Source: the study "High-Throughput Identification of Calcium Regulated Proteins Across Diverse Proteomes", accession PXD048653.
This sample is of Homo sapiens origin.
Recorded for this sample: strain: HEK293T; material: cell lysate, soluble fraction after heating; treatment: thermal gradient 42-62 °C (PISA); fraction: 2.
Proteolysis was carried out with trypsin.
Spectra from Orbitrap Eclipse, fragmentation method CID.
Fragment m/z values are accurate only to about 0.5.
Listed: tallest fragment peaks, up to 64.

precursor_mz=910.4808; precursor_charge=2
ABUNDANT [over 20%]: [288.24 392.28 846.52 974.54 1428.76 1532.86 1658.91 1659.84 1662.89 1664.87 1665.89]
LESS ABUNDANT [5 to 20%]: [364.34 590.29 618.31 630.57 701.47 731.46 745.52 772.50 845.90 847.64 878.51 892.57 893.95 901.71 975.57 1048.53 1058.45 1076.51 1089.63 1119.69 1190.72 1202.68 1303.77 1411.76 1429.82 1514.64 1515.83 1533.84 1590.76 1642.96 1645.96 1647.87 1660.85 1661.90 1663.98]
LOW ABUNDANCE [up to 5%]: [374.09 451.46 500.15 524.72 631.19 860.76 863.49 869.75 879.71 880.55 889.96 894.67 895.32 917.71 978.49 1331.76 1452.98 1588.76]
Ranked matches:
- [TMTpro]-SPELDAMAALNDIR (almost certain, 99%)
Elemental formula: C71[13C]7H131N19[15N]2O26S; Calculated mass: 1818.9470 Da; Share of listed intensity explained: 63%; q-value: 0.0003; Protein: N-chimaerin (CHN1, P15882); Protein's organism: Homo sapiens; Stretches of unproven order: N11-D12
Explained peaks: y2 = 288.24; a1 = 364.34; b1 = 392.28; a3 = 590.29; b3 = 618.31; y5 = 630.57; y6 = 701.47; b4 = 731.46; y7 = 772.50; b5 = 846.52; b5 13C = 847.64; prec-H2O++ = 901.71; b6 = 917.71; y9 = 974.54; y9 13C = 975.57; b7 = 1048.53; y10 = 1089.63; b8 = 1119.69; b9 = 1190.72; y11 = 1202.68; b10 = 1303.77; y12 = 1331.76; y13-NH3 = 1411.76; y13 = 1428.76; y13 13C = 1429.82; b12-NH3 = 1515.83; b12 = 1532.86; b12 13C = 1533.84; b13 = 1645.96